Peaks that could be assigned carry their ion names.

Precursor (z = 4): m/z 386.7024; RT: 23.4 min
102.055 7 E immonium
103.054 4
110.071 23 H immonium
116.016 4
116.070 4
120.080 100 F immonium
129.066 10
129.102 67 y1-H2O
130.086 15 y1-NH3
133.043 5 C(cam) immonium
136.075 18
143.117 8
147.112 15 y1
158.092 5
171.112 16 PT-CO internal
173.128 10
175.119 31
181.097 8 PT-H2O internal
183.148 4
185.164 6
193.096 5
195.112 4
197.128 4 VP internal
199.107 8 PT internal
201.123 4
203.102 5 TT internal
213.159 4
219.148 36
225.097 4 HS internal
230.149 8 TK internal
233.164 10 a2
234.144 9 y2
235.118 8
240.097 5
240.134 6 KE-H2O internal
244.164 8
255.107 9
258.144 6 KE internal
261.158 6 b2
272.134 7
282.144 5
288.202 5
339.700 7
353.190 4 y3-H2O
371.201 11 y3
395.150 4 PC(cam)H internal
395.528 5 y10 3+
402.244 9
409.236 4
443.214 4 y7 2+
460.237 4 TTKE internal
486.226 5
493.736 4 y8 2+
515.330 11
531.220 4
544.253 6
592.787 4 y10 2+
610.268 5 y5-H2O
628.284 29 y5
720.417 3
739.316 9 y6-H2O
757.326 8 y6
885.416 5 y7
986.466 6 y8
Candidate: IFVPTTKEPC(cam)HSK [99%]
PTMs: carbamidomethylation on C10
Calculated monoisotopic mass: 1542.7864 Da
Mass error: -3.8 ppm
Intensity explained: 63%
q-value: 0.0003
Termini: one end was not made by the enzyme
Order taken from the database: I1-F2, P4-T5, P9-C10

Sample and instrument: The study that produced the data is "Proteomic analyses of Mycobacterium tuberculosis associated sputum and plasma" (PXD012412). Organisms in this study: Mycobacterium tuberculosis and Homo sapiens. Sample conditions: extract: FASP tryptic digest. The proteins were cleaved with trypsin. For these measurements the instrument was Q Exactive and fragmentation was done by HCD.